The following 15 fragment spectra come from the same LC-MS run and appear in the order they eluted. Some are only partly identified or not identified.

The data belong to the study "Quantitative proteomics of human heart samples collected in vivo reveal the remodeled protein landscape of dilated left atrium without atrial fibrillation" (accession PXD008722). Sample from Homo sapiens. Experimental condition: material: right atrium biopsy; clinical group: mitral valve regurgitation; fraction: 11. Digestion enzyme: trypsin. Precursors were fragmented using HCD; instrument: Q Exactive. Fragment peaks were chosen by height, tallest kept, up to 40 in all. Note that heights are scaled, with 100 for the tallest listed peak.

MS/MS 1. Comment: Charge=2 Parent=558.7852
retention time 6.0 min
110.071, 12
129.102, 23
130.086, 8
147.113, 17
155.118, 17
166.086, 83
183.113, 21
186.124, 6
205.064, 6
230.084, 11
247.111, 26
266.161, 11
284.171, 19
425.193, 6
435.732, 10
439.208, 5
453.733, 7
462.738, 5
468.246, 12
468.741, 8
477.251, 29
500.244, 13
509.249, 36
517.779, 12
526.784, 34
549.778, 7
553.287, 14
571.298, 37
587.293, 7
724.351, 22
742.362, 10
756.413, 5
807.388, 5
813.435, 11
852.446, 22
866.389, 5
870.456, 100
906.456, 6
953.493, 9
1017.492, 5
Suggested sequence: VM(ox)GGGKPW(kyn)HK (confidence 90%)
Formula: C49H77N15O13S
Mass error: +1.1 ppm
Protein's organism: Homo sapiens
Fragment matches:
* 147.113 = y1
* 284.171 = y2
* 571.298 = y4
* 756.413 = y6
* 813.435 = y7
* 870.456 = y8
* 435.732 = y8²⁺
* 1017.492 = y9
* 509.249 = y9²⁺
* 247.111 = b2
* 129.102 = y1-H2O
* 130.086 = y1-NH3
* 266.161 = y2-H2O
* 553.287 = y4-H2O
* 953.493 = y9-CH4SO
* 477.251 = y9-CH4SO²⁺
* 183.113 = b2-CH4SO
* 906.456 = b9-CH4SO
* 526.784 = prec-CH4SO²⁺
* 549.778 = prec-H2O²⁺
* 186.124 = internal GK
* 205.064 = internal M(ox)G
* 425.193 = internal PW(kyn)H
* 110.071 = immonium H

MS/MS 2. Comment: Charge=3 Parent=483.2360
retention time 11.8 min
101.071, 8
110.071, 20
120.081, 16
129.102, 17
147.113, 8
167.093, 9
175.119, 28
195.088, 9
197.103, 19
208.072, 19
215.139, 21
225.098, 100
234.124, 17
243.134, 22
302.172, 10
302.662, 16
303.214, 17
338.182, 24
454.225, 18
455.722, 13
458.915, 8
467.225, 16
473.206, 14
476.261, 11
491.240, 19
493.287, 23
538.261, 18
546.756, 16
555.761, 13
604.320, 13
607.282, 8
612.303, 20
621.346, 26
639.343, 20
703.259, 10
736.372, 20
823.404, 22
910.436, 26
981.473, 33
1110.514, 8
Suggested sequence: SHLEASSDQW(kyn)KR (confidence 90%)
Formula: C60H94N20O22
Mass error: +0.7 ppm
Protein's organism: Homo sapiens
Fragment matches:
* 175.119 = y1
* 303.214 = y2
* 493.287 = y3
* 621.346 = y4
* 736.372 = y5
* 823.404 = y6
* 910.436 = y7
* 455.722 = y7²⁺
* 981.473 = y8
* 491.240 = y8²⁺
* 1110.514 = y9
* 555.761 = y9²⁺
* 612.303 = y10²⁺
* 454.225 = y11³⁺
* 225.098 = b2
* 338.182 = b3
* 467.225 = b4
* 538.261 = b5
* 476.261 = y3-NH3
* 604.320 = y4-NH3
* 302.662 = y4-NH3²⁺
* 546.756 = y9-H2O²⁺
* 607.282 = b6-H2O
* 197.103 = a2
* 215.139 = internal LE-CO
* 243.134 = internal LE
* 101.071 = immonium Q
* 110.071 = immonium H

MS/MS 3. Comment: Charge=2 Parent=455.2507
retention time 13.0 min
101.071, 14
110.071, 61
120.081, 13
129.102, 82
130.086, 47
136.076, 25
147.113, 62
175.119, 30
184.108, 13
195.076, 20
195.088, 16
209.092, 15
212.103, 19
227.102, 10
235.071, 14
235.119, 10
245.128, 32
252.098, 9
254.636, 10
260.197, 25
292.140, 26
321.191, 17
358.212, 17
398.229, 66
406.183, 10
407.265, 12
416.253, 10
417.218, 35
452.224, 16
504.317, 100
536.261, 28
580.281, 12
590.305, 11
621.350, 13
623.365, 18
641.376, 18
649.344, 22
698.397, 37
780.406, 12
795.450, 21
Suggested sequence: NPGHPFIK (confidence 99%)
Formula: C43H64N12O10
Mass error: +0.0 ppm
Fragment matches:
* 147.113 = y1
* 260.197 = y2
* 407.265 = y3
* 504.317 = y4
* 641.376 = y5
* 321.191 = y5²⁺
* 698.397 = y6
* 795.450 = y7
* 398.229 = y7²⁺
* 212.103 = b2
* 406.183 = b4
* 129.102 = y1-H2O
* 130.086 = y1-NH3
* 195.076 = b2-NH3
* 252.098 = b3-NH3
* 184.108 = a2
* 195.088 = internal GH
* 235.119 = internal HP
* 245.128 = internal PF
* 292.140 = internal PGH
* 358.212 = internal PFI
* 536.261 = internal PGHPF
* 649.344 = internal PGHPFI
* 110.071 = immonium H
* 120.081 = immonium F

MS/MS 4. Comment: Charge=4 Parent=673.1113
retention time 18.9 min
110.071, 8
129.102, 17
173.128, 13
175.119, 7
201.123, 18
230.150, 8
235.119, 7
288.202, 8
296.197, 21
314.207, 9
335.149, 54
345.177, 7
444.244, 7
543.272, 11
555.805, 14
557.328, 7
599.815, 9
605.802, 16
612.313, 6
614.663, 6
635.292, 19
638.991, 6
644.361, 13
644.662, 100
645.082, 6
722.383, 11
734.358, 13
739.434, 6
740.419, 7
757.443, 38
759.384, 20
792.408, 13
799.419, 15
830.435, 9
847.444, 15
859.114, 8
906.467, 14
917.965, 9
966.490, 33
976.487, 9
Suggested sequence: ISLVTKDPPHRPHPHELVGKDC(cam)R isolated at M+1 (confidence 99%)
Formula: C117H190N38O33S
Protein's organism: Homo sapiens
Fragment matches:
* 175.119 = y1
* 335.149 = y2
* 635.292 = y5
* 734.358 = y6
* 847.444 = y7
* 976.487 = y8
* 605.802 = y10²⁺
* 917.965 = y15²⁺
* 612.313 = y15³⁺
* 966.490 = y16²⁺
* 644.662 = y16³⁺
* 759.384 = y19³⁺
* 792.408 = y20³⁺
* 859.114 = y22³⁺
* 201.123 = b2
* 314.207 = b3
* 757.443 = b7
* 614.663 = b16³⁺
* 296.197 = b3-H2O
* 739.434 = b7-H2O
* 740.419 = b7-NH3
* 173.128 = a2
* 230.150 = internal TK
* 235.119 = internal PH
* 345.177 = internal TKD
* 444.244 = internal VTKD
* 722.383 = internal PPHRPH
* 110.071 = immonium H

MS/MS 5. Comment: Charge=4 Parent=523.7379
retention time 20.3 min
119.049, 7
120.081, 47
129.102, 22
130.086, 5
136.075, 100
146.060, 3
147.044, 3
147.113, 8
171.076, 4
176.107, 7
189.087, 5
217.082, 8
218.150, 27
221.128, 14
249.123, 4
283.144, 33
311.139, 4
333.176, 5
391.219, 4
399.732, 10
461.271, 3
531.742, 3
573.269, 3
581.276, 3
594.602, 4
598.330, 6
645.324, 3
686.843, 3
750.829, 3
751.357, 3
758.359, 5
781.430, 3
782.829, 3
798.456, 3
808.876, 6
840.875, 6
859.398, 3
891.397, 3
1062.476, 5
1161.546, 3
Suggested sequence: YFTDEM(ox)KVNW(kyn)C(cam)HKDAK (confidence 90%)
Formula: C91H134N24O29S2
Mass error: +1.7 ppm
Protein's organism: Homo sapiens
Fragment matches:
* 147.113 = y1
* 218.150 = y2
* 333.176 = y3
* 461.271 = y4
* 598.330 = y5
* 758.359 = y6
* 1062.476 = y8
* 531.742 = y8²⁺
* 1161.546 = y9
* 581.276 = y9²⁺
* 645.324 = y10²⁺
* 840.875 = y13²⁺
* 891.397 = y14²⁺
* 594.602 = y14³⁺
* 311.139 = b2
* 129.102 = y1-H2O
* 130.086 = y1-NH3
* 808.876 = y13-CH4SO²⁺
* 859.398 = y14-CH4SO²⁺
* 283.144 = a2
* 189.087 = internal TD-CO
* 217.082 = internal TD
* 221.128 = internal FT-CO
* 249.123 = internal FT
* 120.081 = immonium F
* 136.075 = immonium Y

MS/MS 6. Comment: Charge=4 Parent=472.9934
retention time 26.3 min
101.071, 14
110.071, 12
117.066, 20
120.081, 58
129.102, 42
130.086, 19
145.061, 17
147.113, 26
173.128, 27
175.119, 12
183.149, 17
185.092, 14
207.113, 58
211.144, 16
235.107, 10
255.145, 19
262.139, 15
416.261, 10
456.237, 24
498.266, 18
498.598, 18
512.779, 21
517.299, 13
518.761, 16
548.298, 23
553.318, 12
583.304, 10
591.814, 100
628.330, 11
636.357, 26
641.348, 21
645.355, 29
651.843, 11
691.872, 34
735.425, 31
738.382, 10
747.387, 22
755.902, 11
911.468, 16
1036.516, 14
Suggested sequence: GSSFQTVSALHRENLN(deam)K (confidence 95%) or GSSFQTVSALHREN(deam)LNK (confidence 5%)
The fragments leave the site open.
Formula: C80H129N25O28
Mass error: +0.3 ppm
Fragment matches for the first candidate:
* 147.113 = y1
* 262.139 = y2
* 911.468 = y7
* 456.237 = y7²⁺
* 512.779 = y8²⁺
* 548.298 = y9²⁺
* 591.814 = y10²⁺
* 641.348 = y11²⁺
* 691.872 = y12²⁺
* 755.902 = y13²⁺
* 145.061 = b2
* 129.102 = y1-H2O
* 130.086 = y1-NH3
* 583.304 = y10-NH3²⁺
* 747.387 = y13-NH3²⁺
* 117.066 = a2
* 207.113 = internal SF-CO
* 235.107 = internal SF
* 101.071 = immonium Q
* 110.071 = immonium H
* 120.081 = immonium F

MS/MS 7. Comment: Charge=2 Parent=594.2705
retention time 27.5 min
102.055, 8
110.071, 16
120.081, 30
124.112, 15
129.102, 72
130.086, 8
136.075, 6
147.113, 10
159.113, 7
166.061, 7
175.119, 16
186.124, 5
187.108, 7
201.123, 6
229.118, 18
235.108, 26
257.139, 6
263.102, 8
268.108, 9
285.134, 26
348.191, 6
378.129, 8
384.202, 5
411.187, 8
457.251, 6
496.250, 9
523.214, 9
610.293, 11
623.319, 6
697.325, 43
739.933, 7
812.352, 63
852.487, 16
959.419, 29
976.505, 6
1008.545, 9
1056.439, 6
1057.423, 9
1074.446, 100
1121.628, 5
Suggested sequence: IN(deam)FDSNSAYR (confidence 99%)
Formula: C51H74N14O19
Mass error: +0.8 ppm
Protein's organism: Homo sapiens
Fragment matches:
* 175.119 = y1
* 496.250 = y4
* 610.293 = y5
* 697.325 = y6
* 812.352 = y7
* 959.419 = y8
* 1074.446 = y9
* 229.118 = b2
* 1056.439 = y9-H2O
* 1057.423 = y9-NH3
* 201.123 = a2
* 348.191 = a3
* 235.108 = internal AY
* 263.102 = internal N(deam)F
* 378.129 = internal N(deam)FD
* 120.081 = immonium F
* 136.075 = immonium Y

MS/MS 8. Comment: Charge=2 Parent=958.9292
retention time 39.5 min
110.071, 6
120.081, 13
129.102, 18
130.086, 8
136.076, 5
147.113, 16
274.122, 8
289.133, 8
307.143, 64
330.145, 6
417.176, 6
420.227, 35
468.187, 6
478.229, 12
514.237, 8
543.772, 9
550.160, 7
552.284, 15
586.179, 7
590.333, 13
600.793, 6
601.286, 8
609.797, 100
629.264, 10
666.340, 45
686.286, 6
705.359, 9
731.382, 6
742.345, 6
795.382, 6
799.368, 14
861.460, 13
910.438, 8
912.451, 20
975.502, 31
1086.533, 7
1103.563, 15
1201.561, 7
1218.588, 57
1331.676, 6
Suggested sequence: EAFSC(triox)IDQNRDGIIC(cam)K (confidence 90%)
Formula: C77H125N23O30S2
Mass error: +1.8 ppm
Protein's organism: Homo sapiens
Fragment matches:
* 147.113 = y1
* 307.143 = y2
* 420.227 = y3
* 590.333 = y5
* 705.359 = y6
* 861.460 = y7
* 975.502 = y8
* 1103.563 = y9
* 552.284 = y9²⁺
* 1218.588 = y10
* 609.797 = y10²⁺
* 1331.676 = y11
* 666.340 = y11²⁺
* 586.179 = b5
* 129.102 = y1-H2O
* 130.086 = y1-NH3
* 289.133 = y2-H2O
* 1086.533 = y9-NH3
* 543.772 = y9-NH3²⁺
* 1201.561 = y10-NH3
* 600.793 = y10-H2O²⁺
* 601.286 = y10-NH3²⁺
* 330.145 = b3-H2O
* 417.176 = b4-H2O
* 274.122 = internal IC(cam)
* 514.237 = internal DQNR
* 120.081 = immonium F

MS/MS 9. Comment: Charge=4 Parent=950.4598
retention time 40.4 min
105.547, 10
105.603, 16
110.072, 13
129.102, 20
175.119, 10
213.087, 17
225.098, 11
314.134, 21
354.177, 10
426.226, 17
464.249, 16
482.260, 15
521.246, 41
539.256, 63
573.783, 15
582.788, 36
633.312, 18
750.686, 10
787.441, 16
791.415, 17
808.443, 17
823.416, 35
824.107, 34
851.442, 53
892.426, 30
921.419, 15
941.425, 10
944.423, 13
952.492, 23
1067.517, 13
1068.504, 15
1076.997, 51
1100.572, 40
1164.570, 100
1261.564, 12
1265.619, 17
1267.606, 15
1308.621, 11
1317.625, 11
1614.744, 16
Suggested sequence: HSQSVPQQPEDEAKPHEVEPPSVTPDTPATM(ox)FLR isolated at M+1 (confidence 85%) or something unlisted (confidence 15%)
Formula: C164H253N45O57S
Protein's organism: Homo sapiens
Fragment matches:
* 175.119 = y1
* 851.442 = y7
* 426.226 = y7²⁺
* 952.492 = y8
* 1067.517 = y9
* 1164.570 = y10
* 582.788 = y10²⁺
* 1265.619 = y11
* 633.312 = y11²⁺
* 823.416 = y15²⁺
* 225.098 = b2
* 539.256 = b5
* 892.426 = b8
* 521.246 = b14³⁺
* 1076.997 = b19²⁺
* 750.686 = b20³⁺
* 1317.625 = b24²⁺
* 787.441 = y7-CH4SO
* 1100.572 = y10-CH4SO
* 573.783 = y10-H2O²⁺
* 791.415 = y15-CH4SO²⁺
* 1308.621 = b24-H2O²⁺
* 213.087 = internal PD
* 314.134 = internal TPD
* 354.177 = internal PQQ
* 482.260 = internal PPSVT
* 110.072 = immonium H

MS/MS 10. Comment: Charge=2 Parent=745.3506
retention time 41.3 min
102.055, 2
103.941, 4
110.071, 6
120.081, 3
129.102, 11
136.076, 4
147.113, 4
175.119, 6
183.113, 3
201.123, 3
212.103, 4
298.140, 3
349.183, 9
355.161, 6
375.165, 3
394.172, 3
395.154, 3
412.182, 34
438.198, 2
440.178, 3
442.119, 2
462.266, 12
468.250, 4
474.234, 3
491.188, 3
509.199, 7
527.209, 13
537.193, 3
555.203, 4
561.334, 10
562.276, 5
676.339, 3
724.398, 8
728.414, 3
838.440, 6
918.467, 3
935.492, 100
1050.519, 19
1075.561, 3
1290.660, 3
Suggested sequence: GGD(-h2o)DLDPNYVLSSR (confidence 45%) or GGDD(-h2o)LDPNYVLSSR (confidence 45%) or something unlisted (confidence 10%)
The fragments leave the site open.
Fragment matches for the first candidate:
* 175.119 = y1
* 349.183 = y3
* 462.266 = y4
* 561.334 = y5
* 724.398 = y6
* 838.440 = y7
* 935.492 = y8
* 468.250 = y8²⁺
* 1050.519 = y9
* 440.178 = b5
* 555.203 = b6
* 918.467 = y8-NH3
* 537.193 = b6-H2O
* 412.182 = a5
* 527.209 = a6
* 183.113 = internal LS-H2O
* 201.123 = internal LS
* 212.103 = internal PN
* 375.165 = internal PNY
* 474.234 = internal PNYV
* 136.076 = immonium Y

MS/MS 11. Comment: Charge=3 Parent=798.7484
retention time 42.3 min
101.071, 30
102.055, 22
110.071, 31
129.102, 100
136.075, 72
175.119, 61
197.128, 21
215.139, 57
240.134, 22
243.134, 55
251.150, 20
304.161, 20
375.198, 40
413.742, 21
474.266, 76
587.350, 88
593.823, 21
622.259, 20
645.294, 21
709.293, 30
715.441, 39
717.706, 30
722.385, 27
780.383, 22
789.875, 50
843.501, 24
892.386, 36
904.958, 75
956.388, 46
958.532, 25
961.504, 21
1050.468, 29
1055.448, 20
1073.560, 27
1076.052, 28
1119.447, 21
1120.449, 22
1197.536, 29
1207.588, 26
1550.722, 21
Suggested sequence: LETQLHLEQDLDDQKIVAER isolated at M+1 (confidence 99%)
Formula: C102H169N29O37
Protein's organism: Homo sapiens
Fragment matches:
* 175.119 = y1
* 304.161 = y2
* 375.198 = y3
* 474.266 = y4
* 587.350 = y5
* 715.441 = y6
* 843.501 = y7
* 958.532 = y8
* 1073.560 = y9
* 593.823 = y10²⁺
* 904.958 = y15²⁺
* 961.504 = y16²⁺
* 1076.052 = y18²⁺
* 717.706 = y18³⁺
* 243.134 = b2
* 722.385 = b6
* 1207.588 = b10
* 1550.722 = b13
* 413.742 = y7-NH3²⁺
* 215.139 = a2
* 251.150 = internal LH
* 101.071 = immonium Q
* 102.055 = immonium E
* 110.071 = immonium H

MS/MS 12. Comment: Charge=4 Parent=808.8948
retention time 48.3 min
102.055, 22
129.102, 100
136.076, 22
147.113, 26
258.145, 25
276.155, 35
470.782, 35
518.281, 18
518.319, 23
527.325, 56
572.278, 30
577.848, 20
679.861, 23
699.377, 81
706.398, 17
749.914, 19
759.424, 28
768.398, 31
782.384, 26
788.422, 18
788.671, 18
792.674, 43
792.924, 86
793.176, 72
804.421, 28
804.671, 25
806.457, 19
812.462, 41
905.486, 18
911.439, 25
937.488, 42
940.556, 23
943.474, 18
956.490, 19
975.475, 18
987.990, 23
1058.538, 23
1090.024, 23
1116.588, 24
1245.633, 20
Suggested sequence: SRSPGSPVGEGTGSPPKWQIGEQEFEALM(ox)R isolated at M+2 (confidence 60%) or something unlisted (confidence 40%)
Fragment matches:
* 782.384 = y6
* 987.990 = y16²⁺
* 572.278 = b6
* 768.398 = b8
* 102.055 = immonium E

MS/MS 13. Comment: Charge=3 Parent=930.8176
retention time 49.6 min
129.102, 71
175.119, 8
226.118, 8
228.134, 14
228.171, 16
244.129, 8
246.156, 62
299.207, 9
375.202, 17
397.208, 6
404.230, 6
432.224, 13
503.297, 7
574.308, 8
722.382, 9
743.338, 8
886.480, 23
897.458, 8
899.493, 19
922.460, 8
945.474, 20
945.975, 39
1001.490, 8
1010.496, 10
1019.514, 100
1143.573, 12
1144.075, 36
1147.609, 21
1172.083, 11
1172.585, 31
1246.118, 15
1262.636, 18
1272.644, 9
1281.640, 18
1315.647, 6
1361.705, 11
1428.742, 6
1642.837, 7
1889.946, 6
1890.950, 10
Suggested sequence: VKAFGPGLEPTGC(cam)IVDKPAEFTIDAR isolated at M+2 (confidence 99%)
Formula: C125H198N32O38S
Protein's organism: Homo sapiens
Fragment matches:
* 175.119 = y1
* 246.156 = y2
* 722.382 = y6
* 922.460 = y8
* 1019.514 = y9
* 1147.609 = y10
* 574.308 = y10²⁺
* 1262.636 = y11
* 1361.705 = y12
* 1889.946 = y17
* 945.474 = y17²⁺
* 1143.573 = y21²⁺
* 1172.083 = y22²⁺
* 228.171 = b2
* 299.207 = b3
* 503.297 = b5
* 899.493 = b9
* 244.129 = internal DK
* 397.208 = internal PGLE
* 404.230 = internal KAFG
* 945.975 = y17²⁺ M+1
* 1144.075 = y21²⁺ M+1
* 1172.585 = y22²⁺ M+1
* 1890.950 = y17 M+1

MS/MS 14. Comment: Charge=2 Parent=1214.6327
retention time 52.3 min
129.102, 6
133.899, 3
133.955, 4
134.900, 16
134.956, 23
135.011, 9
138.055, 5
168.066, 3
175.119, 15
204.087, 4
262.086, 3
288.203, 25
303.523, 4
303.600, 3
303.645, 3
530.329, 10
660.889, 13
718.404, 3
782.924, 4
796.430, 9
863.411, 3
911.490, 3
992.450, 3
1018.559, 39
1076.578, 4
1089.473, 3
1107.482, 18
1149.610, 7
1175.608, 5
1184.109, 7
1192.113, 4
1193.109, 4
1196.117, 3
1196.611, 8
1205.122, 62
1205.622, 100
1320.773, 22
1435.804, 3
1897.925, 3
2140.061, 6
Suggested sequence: EFDLTKEEDLAALRHEIELR isolated at M+1 (confidence 99%)
Formula: C106H171N29O36
Protein's organism: Homo sapiens
Fragment matches:
* 175.119 = y1
* 288.203 = y2
* 530.329 = y4
* 796.430 = y6
* 1320.773 = y11
* 660.889 = y11²⁺
* 1435.804 = y12
* 718.404 = y12²⁺
* 782.924 = y13²⁺
* 911.490 = y15²⁺
* 1018.559 = y17²⁺
* 1149.610 = y19²⁺
* 863.411 = b7
* 992.450 = b8
* 1107.482 = b9
* 1897.925 = b16
* 2140.061 = b18
* 1089.473 = b9-H2O
* 1205.122 = prec-H2O²⁺
* 1205.622 = prec-NH3²⁺

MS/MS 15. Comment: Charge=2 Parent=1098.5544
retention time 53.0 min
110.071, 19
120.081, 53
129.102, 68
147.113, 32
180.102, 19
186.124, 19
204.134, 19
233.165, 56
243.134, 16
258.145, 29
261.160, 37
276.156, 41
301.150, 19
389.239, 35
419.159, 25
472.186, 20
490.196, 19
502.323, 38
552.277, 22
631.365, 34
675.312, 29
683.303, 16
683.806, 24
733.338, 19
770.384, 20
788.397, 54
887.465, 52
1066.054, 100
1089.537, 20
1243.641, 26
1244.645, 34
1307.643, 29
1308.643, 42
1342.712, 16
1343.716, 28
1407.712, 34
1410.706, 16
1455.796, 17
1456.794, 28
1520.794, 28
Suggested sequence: ATMDAGKLVSDEM(ox)VVELIEK isolated at M+2 (confidence 99%)
Formula: C93H160N22O34S2
Protein's organism: Homo sapiens
Fragment matches:
* 147.113 = y1
* 276.156 = y2
* 389.239 = y3
* 502.323 = y4
* 631.365 = y5
* 1307.643 = y11
* 419.159 = b4
* 490.196 = b5
* 675.312 = b7
* 788.397 = b8
* 887.465 = b9
* 683.303 = b13²⁺
* 129.102 = y1-H2O
* 258.145 = y2-H2O
* 1243.641 = y11-CH4SO
* 1342.712 = y12-CH4SO
* 1455.796 = y13-CH4SO
* 472.186 = b5-H2O
* 770.384 = b8-H2O
* 683.806 = b13²⁺ M+1
* 1244.645 = y11-CH4SO M+1
* 1308.643 = y11 M+1
* 1343.716 = y12-CH4SO M+1
* 1456.794 = y13-CH4SO M+1